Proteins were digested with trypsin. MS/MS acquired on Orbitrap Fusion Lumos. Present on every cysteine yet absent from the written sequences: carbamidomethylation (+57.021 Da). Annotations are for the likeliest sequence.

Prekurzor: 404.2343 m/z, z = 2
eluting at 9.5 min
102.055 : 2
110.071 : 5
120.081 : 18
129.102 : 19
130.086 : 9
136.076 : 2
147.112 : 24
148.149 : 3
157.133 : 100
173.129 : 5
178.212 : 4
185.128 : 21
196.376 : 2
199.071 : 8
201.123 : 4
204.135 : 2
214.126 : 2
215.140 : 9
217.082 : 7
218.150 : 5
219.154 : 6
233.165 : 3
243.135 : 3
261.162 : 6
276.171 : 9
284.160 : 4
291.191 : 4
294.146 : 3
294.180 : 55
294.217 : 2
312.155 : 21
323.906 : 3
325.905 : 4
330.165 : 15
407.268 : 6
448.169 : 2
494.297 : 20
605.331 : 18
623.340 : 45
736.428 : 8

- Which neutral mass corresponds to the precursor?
  The neutral mass is 806.454 Da, from (m/z − 1.00728) × 2.

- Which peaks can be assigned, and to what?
  Imm-E = 102.055; Imm-F = 120.081; y1-H2O = 129.102; y1-NH3 = 130.086; y1 = 147.112; a2 = 157.133; int. SI-CO = 173.129; b2 = 185.128; int. ES-H2O = 199.071; int. SI = 201.123; int. LE-CO = 215.140; int. ES = 217.082; int. IF-CO = 233.165; int. LE = 243.135; int. IF = 261.162; y2-H2O = 276.171; y2 = 294.180; int. LES-H2O = 312.155; int. LES = 330.165; y3 = 407.268; y4 = 494.297; y5-H2O = 605.331; y5 = 623.340; y6 = 736.428

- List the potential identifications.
  ALESIFK
Estimated confidence: 0.99

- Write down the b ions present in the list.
  b2.

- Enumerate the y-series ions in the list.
  y1, y2, y3, y4, y5 and y6.